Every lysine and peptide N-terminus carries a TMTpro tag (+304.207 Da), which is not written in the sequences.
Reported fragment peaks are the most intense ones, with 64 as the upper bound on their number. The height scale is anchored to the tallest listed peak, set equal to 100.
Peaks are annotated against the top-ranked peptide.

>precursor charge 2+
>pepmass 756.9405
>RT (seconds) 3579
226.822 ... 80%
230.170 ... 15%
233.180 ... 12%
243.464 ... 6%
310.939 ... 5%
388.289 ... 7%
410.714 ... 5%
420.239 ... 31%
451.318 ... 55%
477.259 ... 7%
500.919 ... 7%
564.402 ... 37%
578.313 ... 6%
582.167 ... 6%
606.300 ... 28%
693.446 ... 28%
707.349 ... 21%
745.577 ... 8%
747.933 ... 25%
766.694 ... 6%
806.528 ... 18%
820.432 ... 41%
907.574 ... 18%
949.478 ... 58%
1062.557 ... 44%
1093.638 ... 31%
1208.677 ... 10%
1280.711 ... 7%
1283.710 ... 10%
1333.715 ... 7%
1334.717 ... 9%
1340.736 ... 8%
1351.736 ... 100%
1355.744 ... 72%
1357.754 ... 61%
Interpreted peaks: 420.239: b1+ | 451.318: y1+ | 477.259: b2+ | 564.402: y2+ | 578.313: a3+ | 606.300: b3+ | 693.446: y3+ | 707.349: b4+ | 747.933: prec-H2O++ | 806.528: y4+ | 820.432: b5+ | 907.574: y5+ | 949.478: b6+ | 1062.557: b7+ | 1093.638: y7+
Rank 1: N(deam)GETLELK
Estimated confidence: almost certain
Calculated monoisotopic mass: 1511.8692 Da
Share of listed intensity explained: 50%
Species: Bdellovibrio bacteriovorus
Neutral mass: 1511.866 Da
Order not shown by the fragments: none

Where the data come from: Digestion: trypsin. The experiment used Orbitrap Fusion Lumos as its mass spectrometer.